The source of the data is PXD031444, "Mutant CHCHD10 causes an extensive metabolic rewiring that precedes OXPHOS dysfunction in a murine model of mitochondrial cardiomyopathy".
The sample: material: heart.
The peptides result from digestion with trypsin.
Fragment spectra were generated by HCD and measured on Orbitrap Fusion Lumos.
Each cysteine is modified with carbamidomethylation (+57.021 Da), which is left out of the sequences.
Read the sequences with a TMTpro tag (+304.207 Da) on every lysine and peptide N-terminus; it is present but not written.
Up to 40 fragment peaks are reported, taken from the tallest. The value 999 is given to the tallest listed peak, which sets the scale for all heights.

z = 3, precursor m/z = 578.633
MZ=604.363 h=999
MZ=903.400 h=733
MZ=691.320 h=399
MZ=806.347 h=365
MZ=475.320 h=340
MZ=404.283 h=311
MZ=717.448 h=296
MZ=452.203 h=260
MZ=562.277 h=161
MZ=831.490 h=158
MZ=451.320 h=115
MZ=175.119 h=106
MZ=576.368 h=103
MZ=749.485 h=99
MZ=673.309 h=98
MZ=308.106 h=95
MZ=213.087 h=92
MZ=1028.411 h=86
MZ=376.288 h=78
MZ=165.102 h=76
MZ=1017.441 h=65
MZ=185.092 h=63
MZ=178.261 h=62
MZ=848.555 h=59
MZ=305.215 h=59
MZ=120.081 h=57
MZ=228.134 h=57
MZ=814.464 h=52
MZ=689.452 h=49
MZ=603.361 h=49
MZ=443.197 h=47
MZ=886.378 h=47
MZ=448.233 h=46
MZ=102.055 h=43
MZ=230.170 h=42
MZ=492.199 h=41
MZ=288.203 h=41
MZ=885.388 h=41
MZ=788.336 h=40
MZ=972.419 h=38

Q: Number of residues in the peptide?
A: 12 residues long.

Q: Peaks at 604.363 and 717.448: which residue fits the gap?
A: Gap 113.085: leucine or isoleucine (L/I), residue mass 113.084.

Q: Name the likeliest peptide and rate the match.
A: VAELNPDENCIR, probability 99%

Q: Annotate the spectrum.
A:
m/z 175.119: y1
m/z 288.203: y2
m/z 448.233: y3
m/z 562.277: y4
m/z 691.320: y5
m/z 806.347: y6
m/z 903.400: y7
m/z 452.203: y7^2
m/z 1017.441: y8
m/z 404.283: b1
m/z 475.320: b2
m/z 604.363: b3
m/z 717.448: b4
m/z 831.490: b5
m/z 673.309: y5-18
m/z 788.336: y6-18
m/z 885.388: y7-18
m/z 886.378: y7-17
m/z 443.197: y7-18^2
m/z 814.464: b5-17
m/z 376.288: a1
m/z 576.368: a3
m/z 689.452: a4
m/z 185.092: internal PD-28
m/z 213.087: internal PD
m/z 228.134: internal LN
m/z 102.055: imm(E)
m/z 305.215: whole tag

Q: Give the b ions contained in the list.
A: b1, b2, b3, b4 and b5.

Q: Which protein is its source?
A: Sulfide:quinone oxidoreductase, mitochondrial (Sqor, Q9R112), residues 118 to 129.

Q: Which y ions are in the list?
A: y1, y2, y3, y4, y5, y6, y7 and y8.

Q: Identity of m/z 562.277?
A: You are looking at y4 at m/z 562.277, which corresponds to the last 4 residues (NCIR), charge 1+.